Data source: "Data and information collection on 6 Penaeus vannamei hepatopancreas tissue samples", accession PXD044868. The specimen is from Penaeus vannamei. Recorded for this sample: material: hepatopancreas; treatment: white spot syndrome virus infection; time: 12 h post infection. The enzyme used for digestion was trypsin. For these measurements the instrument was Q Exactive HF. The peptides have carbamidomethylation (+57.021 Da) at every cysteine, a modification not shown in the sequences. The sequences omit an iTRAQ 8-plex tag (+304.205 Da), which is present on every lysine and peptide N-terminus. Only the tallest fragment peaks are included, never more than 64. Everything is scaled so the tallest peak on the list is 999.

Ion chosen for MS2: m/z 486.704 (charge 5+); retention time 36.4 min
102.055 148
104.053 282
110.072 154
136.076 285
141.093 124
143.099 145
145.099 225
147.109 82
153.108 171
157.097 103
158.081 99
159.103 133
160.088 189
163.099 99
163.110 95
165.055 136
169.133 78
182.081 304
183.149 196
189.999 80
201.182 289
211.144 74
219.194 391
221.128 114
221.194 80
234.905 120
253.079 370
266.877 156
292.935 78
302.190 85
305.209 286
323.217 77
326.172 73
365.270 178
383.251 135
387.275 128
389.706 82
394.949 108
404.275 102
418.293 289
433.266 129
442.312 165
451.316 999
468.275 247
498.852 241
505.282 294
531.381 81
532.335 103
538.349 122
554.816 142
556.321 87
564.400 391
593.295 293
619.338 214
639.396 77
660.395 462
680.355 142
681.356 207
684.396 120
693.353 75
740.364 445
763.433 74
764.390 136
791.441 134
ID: EIHPIDVEPVIKK (0.99)
Molecular formula: C91[13C]21H189N26[15N]3O29
Theoretical neutral mass: 2428.4822 Da
Intensity explained: 29%
Bond coverage: 7 of 12
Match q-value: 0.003
Source protein: GDT1 family protein (C7M84_000512, A0A3R7PS04)
Protein's organism: Penaeus vannamei
Measured neutral mass: 2428.484 Da
Specificity: one end was not made by the enzyme
Marked peaks:
451.32 y1
442.31 y2^2
498.85 y3^2
684.40 b3
505.28 b6^2
554.82 b7^2
619.34 b8^2
660.40 b12^3
763.43 b4-18
326.17 internal-PID
102.06 immonium E
110.07 immonium H
305.21 cleaved tag